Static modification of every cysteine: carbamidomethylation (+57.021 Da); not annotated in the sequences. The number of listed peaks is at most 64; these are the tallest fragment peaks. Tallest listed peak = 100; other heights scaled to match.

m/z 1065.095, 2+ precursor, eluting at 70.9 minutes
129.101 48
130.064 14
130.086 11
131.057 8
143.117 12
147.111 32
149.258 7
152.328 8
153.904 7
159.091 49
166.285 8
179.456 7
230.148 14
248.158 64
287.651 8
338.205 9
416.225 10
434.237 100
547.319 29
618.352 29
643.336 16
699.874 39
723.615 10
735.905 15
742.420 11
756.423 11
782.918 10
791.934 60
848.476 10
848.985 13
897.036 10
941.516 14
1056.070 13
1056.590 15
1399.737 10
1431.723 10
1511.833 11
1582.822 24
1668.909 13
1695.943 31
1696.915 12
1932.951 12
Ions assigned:
ion	m/z
y1-H2O	129.101
y1-NH3	130.086
a2	143.117
y1	147.111
immonium W	159.091
y2-H2O	230.148
y2	248.158
y3-H2O	416.225
y3	434.237
y4	547.319
y5	618.352
b11++	643.336
b12++	699.874
y12-NH3++	735.905
b13++	756.423
b14-H2O++	782.918
b14++	791.934
b15++	848.476
b15++ 13C	848.985
b16++	941.516
precursor-H2O++	1056.070
precursor-NH3++	1056.590
b13	1511.833
b15	1695.943
Proposed peptide: GLITKEERTQELIAIWTK
Match confidence: 90%
Modifications: none
Molecular formula: C96H161N25O29
Theoretical neutral mass: 2128.1892 Da
Share of listed intensity explained: 78%
Bond coverage: 7 of 17
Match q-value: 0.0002
From protein: DNA-directed RNA polymerase subunit beta' (rpoC, Q8CJT1)
Position in protein: 758-775
Measured neutral mass: 2128.175 Da
Order taken from the database: G1-E11

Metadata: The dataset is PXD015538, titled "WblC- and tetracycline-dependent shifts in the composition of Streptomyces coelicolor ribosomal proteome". Sampled organism(s): Streptomyces coelicolor A3(2). YEME cultures treated with 0.25 µg/ml tetracycline for 2 h; 70S ribosomes purified by sucrose gradient, urea denatured, reduced, alkylated, trypsin digested, C18 cleaned; nanoLC C18 100 min gradient, Q Exactive HCD, label-free quantification in MaxQuant. Experimental condition: strain: A3(2); material: 70S ribosome fraction; genotype: wild type; treatment: untreated. The proteins underwent trypsin digestion. Run on Q Exactive, fragmented with HCD.